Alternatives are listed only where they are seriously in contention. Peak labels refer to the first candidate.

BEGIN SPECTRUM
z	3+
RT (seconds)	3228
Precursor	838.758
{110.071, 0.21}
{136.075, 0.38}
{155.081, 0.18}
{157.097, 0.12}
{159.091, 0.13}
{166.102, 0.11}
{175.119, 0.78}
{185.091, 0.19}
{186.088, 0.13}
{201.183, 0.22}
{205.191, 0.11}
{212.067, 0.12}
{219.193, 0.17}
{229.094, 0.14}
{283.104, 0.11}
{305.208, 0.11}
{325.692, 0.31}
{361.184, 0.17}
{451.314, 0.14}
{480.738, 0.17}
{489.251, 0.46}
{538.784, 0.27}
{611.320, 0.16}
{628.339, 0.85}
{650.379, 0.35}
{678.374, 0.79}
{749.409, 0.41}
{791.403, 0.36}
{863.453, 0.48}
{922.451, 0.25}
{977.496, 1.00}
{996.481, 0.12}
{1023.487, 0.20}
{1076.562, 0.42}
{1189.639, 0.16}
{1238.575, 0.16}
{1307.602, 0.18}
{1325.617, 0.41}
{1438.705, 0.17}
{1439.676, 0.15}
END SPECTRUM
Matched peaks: {"136.075": "imm Y", "155.081": "internal PG", "175.119": "y1", "186.088": "internal AN", "229.094": "internal NN", "361.184": "y3", "611.320": "y6-NH3", "628.339": "y6", "650.379": "a3", "678.374": "b3", "749.409": "b4", "791.403": "y7", "863.453": "b5", "922.451": "y8", "977.496": "b6", "1023.487": "y9", "1076.562": "b7", "1189.639": "b8", "1238.575": "y12", "1307.602": "y13-H2O", "1325.617": "y13", "1438.705": "y14"}
Proposed peptide: [+304.2054]-D[-18.0106]LYANNVLSGGTTMYPGIADR
Est. probability: 0.85
PTMs: an iTRAQ 8-plex tag on the N-terminus and dehydration on D1
Molecular formula: C103[13C]7H172N29[15N]O35S
Share of listed intensity explained: 72%

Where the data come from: Proteins were digested with trypsin. What were the spectra measured on? Q Exactive.